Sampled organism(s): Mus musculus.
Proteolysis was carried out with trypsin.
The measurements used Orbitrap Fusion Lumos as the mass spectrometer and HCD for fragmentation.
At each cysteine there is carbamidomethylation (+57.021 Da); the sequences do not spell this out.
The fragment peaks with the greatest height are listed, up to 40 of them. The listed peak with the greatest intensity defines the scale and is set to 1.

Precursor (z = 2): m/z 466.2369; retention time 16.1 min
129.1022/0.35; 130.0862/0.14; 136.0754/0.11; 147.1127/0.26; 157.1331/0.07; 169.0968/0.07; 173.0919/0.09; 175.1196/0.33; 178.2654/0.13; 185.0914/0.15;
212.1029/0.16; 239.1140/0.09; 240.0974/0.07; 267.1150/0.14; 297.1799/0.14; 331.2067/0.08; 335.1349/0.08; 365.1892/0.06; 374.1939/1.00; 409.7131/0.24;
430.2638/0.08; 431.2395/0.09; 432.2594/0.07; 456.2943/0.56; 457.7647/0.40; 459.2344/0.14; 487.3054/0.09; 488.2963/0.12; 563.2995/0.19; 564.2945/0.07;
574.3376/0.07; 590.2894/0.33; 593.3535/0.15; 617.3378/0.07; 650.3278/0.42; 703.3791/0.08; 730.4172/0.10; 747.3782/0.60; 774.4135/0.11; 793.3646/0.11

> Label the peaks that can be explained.
y1 +R 175.1196; y3 +KE 432.2594; y4 +M 563.2995; y5 +S 650.3278; y6 +P 747.3782; y6(2+) 374.1939; y7(2+) +A 409.7131; b2 +(ac)-AA 185.0914; y6-18(2+) 365.1892; internal AP 169.0968

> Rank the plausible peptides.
{"(ac)-AAPSMKER": 0.99}

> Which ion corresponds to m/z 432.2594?
The peak at m/z 432.2594 belongs to y3, i.e. the last 3 residues (KER), charge 1+.

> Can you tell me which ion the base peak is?
That peak, m/z 374.1939, is y6(2+): the last 6 residues (PSMKER), charge 2+.

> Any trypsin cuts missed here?
1, after K6.